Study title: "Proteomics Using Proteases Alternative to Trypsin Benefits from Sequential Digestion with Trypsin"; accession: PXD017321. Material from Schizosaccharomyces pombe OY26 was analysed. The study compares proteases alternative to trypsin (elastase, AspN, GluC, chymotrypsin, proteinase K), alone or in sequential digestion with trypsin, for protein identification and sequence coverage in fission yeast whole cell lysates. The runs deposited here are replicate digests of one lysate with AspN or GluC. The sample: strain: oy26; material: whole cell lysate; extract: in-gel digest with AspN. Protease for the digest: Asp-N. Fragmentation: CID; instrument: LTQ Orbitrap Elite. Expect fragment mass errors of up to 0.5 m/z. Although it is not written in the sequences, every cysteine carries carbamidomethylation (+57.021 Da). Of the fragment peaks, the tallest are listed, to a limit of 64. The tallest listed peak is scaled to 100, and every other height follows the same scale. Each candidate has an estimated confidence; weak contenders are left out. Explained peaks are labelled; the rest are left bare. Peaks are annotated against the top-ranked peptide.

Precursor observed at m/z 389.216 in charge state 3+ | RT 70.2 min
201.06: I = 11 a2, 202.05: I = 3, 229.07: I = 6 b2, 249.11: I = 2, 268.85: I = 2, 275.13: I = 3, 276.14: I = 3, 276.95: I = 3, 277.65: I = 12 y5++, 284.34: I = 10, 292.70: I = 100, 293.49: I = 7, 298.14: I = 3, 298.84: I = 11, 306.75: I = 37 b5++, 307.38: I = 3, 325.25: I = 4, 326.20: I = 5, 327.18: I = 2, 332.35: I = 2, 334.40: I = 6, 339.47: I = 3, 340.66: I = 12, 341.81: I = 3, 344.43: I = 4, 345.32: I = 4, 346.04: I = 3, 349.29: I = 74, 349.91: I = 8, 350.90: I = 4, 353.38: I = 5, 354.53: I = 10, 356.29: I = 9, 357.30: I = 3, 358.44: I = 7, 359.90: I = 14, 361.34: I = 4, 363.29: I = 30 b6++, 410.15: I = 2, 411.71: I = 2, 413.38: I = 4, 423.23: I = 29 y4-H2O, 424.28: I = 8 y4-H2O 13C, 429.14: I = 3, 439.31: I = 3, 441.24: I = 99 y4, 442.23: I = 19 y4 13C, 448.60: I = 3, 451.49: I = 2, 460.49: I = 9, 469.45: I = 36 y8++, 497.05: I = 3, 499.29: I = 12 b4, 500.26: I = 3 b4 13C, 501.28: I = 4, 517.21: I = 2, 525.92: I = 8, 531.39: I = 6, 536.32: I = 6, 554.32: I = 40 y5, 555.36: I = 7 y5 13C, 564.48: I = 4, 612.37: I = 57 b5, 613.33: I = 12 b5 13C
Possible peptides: {"DIRNIISHTP": "near certain, 99%"}
Modified residues: none | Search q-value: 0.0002 | From protein: ATP-dependent RNA helicase dbp3 (dbp3, Q10202) | Protein positions: 329-338 | Neutral mass: 1164.626 Da